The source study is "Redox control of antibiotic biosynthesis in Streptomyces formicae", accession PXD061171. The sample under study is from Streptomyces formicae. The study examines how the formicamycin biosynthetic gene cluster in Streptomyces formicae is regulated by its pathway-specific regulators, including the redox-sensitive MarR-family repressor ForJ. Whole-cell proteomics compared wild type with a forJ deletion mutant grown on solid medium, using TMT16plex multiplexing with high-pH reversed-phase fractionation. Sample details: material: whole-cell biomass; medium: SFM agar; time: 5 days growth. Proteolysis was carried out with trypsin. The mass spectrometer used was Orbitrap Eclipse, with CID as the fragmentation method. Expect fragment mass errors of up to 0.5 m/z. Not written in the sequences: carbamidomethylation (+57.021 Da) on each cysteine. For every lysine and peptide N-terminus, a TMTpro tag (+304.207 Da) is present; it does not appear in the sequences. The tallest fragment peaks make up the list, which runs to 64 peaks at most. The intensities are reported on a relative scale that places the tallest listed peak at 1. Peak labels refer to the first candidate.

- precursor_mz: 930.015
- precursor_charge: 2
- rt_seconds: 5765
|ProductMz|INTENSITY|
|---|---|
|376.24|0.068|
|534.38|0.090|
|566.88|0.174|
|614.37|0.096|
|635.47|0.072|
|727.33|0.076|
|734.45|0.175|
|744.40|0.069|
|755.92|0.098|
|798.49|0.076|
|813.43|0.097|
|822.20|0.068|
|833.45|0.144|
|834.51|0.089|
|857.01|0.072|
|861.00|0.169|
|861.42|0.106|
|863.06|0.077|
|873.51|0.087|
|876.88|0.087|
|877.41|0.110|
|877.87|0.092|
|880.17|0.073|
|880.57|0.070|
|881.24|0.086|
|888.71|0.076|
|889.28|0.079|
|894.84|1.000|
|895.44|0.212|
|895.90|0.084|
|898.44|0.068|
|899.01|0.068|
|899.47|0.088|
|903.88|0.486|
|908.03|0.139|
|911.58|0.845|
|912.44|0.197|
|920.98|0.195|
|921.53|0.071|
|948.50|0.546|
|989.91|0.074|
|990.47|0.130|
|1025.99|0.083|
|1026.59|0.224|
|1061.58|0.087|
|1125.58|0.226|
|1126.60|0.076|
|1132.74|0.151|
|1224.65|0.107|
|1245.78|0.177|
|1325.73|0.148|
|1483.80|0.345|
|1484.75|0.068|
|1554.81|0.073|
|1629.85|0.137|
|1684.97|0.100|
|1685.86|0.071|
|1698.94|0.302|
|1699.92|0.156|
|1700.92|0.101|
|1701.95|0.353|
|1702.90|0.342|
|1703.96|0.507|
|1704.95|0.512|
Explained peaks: y4 = 614.37 | y5 = 727.33 | y6 = 798.49 | y7 = 911.58 | y8 = 1026.59 | y9 = 1125.58 | y10 = 1224.65 | y11 = 1325.73 | y13 = 1483.80 | b1 = 376.24 | b3 = 534.38 | b4 = 635.47 | b5 = 734.45 | b6 = 833.45 | b7 = 948.50 | b8 = 1061.58 | b9 = 1132.74 | b10 = 1245.78 | b13 = 1684.97 | precursor-H2O++ = 920.98 | b6 iso1 = 834.51 | y7 iso1 = 912.44 | y9 iso1 = 1126.60 | y13 iso1 = 1484.75 | b13 iso1 = 1685.86
Best candidate: AGTTVVDLALFYER 0.99
Modifications: only the fixed ones
Chemical formula: C79[13C]7H136N18[15N]2O25
Calculated monoisotopic mass: 1858.0161 Da
Explained intensity: 40%
Protein match: DUF3830 domain-containing protein (KY5_2971c, A0A291Q8F8)